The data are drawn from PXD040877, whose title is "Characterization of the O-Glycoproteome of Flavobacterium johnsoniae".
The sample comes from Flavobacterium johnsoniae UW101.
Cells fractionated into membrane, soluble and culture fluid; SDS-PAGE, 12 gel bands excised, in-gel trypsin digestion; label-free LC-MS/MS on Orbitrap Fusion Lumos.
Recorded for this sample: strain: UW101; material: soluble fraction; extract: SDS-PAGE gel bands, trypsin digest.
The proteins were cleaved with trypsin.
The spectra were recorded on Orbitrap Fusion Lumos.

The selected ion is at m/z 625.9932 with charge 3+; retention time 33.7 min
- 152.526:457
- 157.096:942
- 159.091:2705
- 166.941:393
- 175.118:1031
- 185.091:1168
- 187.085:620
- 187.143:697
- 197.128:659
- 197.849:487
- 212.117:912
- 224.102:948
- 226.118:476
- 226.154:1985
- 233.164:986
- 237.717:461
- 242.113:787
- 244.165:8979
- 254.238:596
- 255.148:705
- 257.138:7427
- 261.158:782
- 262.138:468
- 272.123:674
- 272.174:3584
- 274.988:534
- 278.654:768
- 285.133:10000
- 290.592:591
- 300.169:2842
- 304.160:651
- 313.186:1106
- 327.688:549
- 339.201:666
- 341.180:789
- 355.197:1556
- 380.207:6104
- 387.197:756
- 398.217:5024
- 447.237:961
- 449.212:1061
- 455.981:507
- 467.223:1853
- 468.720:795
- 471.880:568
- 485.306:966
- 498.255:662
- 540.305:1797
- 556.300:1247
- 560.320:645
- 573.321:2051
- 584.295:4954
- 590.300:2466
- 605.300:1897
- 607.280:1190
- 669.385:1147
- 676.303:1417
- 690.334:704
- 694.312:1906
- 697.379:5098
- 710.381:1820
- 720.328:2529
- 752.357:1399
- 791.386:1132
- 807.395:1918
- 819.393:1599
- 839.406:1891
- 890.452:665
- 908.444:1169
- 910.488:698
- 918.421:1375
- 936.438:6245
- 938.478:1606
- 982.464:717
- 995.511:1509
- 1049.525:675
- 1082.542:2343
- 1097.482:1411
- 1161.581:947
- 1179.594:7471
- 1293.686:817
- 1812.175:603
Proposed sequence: HFIWIPSGVEHSIEPK
Assignment confidence: very high, 99%
Modified residues: none; Chemical formula: C89H130N22O23; Calculated mass: 1874.9679 Da; Matched intensity: 66%; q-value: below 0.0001; Protein: Transcriptional regulator, AraC family (Fjoh_1352, A5FK83); Protein positions: 68-83; Protein's organism: Flavobacterium johnsoniae; Observed mass: 1874.958 Da; Order not shown by the fragments: H1-F2, V9-E10, S12-E14, P15-K16
Annotated peaks:
  285.133 b2
  244.165 y2
  1179.594 y11
  257.138 a2
  380.207 b3-H2O
  697.379 b5
  398.217 b3
  584.295 b4
  272.174 internal-IW-CO
  300.169 internal-IW
  159.091 W immonium
  590.300 y11^2+
  1082.542 y10
  573.321 y5
  226.154 y2-H2O
  467.223 internal-EHSI
  710.381 y6
  938.478 b8
  355.197 y3-H2O
  995.511 y9
  556.300 y5-NH3
  607.280 internal-PSGVEH
  185.091 internal-PS
  669.385 a5
  233.164 internal-FI-CO
  447.237 internal-FIW
  224.102 internal-PSG-H2O
  1161.581 y11-H2O
  157.096 internal-GV
  341.180 internal-PSGV
  242.113 internal-PSG
  261.158 internal-FI
  278.654 y5-NH3^2+
  910.488 a8
  498.255 y9^2+
  560.320 internal-FIWI